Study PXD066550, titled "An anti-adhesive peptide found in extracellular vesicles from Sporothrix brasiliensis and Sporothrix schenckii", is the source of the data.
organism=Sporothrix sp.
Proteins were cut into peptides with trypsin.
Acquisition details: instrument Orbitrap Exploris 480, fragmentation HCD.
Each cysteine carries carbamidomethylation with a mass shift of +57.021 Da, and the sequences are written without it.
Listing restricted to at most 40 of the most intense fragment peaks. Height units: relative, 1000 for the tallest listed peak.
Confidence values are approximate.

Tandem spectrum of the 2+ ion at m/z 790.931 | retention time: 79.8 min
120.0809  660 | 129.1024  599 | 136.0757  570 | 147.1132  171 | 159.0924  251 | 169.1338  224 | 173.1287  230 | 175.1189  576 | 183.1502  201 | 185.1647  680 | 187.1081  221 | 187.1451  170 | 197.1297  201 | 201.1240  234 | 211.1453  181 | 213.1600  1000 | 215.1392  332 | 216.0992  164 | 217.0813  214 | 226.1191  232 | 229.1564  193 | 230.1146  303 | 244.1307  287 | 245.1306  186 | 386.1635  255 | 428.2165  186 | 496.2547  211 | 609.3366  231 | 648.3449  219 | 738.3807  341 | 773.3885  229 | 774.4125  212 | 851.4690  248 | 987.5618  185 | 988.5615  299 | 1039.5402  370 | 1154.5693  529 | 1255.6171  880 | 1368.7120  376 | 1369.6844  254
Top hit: VLITDSTLELTYGR 0.99
Modified residues: none | Theoretical neutral mass: 1579.8457 Da | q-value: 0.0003 | Source protein: ABC transporter ATP-binding protein arb1 (ARB1, A0ABP0DS55) | Location: 111-124
What each peak is:
175.1189 → y1
496.2547 → y4
609.3366 → y5
738.3807 → y6
851.4690 → y7
1039.5402 → y9
1154.5693 → y10
1255.6171 → y11
1368.7120 → y12
213.1600 → b2
185.1647 → a2
187.1451 → internal IT-CO
197.1297 → internal IT-H2O
215.1392 → internal IT
217.0813 → internal TD
136.0757 → Imm-Y